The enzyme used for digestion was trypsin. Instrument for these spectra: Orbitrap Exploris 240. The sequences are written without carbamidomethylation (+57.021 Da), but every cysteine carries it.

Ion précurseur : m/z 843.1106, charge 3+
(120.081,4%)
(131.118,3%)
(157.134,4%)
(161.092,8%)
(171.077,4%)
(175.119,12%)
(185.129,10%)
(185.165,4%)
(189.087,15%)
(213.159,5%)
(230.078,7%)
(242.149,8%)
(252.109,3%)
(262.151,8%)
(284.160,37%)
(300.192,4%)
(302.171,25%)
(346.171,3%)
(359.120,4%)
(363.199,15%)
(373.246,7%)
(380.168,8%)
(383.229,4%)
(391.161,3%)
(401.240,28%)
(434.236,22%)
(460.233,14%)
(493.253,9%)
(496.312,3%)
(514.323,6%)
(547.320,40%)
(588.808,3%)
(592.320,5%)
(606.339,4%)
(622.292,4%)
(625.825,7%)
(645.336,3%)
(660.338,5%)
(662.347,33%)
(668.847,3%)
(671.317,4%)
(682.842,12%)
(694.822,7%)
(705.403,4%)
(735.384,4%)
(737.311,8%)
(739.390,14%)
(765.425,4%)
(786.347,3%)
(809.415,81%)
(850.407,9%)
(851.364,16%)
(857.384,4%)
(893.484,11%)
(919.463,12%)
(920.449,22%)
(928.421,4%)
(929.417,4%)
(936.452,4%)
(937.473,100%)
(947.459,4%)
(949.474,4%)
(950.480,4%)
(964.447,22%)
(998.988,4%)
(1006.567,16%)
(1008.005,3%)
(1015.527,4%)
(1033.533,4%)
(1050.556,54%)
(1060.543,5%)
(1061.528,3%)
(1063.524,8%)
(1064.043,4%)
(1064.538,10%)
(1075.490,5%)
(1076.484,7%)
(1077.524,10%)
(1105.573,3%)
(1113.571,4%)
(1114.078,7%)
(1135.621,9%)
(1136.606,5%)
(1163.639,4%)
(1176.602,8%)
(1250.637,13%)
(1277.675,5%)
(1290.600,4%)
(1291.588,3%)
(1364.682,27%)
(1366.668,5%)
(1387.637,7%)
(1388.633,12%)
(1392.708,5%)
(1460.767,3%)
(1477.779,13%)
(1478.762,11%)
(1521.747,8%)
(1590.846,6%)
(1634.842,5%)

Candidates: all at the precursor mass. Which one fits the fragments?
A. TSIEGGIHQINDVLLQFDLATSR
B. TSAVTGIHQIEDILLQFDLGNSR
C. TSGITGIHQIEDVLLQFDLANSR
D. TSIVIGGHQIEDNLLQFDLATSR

D fits best. Matching b and y ions: 18 for A, 7 for B, 6 for C and 31 for D.

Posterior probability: 99%
Fragment matches:
  175.119 y1
  262.151 y2
  363.199 y3
  434.236 y4
  547.320 y5
  662.347 y6
  809.415 y7
  937.473 y8
  1050.556 y9
  1163.639 y10
  1277.675 y11
  1392.708 y12
  1521.747 y13
  1634.842 y14
  950.480 y16++
  1064.043 y19++
  1113.571 y20++
  189.087 b2
  302.171 b3
  401.240 b4
  514.323 b5
  765.425 b8
  893.484 b9
  1006.567 b10
  1135.621 b11
  1250.637 b12
  625.825 b12++
  1364.682 b13
  682.842 b13++
  739.390 b14++
  1590.846 b15
  346.171 y3-NH3
  919.463 y8-H2O
  920.449 y8-NH3
  460.233 y8-H2O++
  1033.533 y9-NH3
  998.988 y18-NH3++
  171.077 b2-H2O
  284.160 b3-H2O
  383.229 b4-H2O
  496.312 b5-H2O
  161.092 a2
  373.246 a4
  157.134 internal-LA-CO
  185.129 internal-LA
  185.165 internal-IV-CO
  213.159 internal-IV
  230.078 internal-DN
  242.149 internal-QI
  252.109 internal-GGH
  300.192 internal-SIV
  359.120 internal-EDN
  380.168 internal-GGHQ
  391.161 internal-QFD
  120.081 immonium F
  1064.538 y19++ M+1
  1114.078 y20++ M+1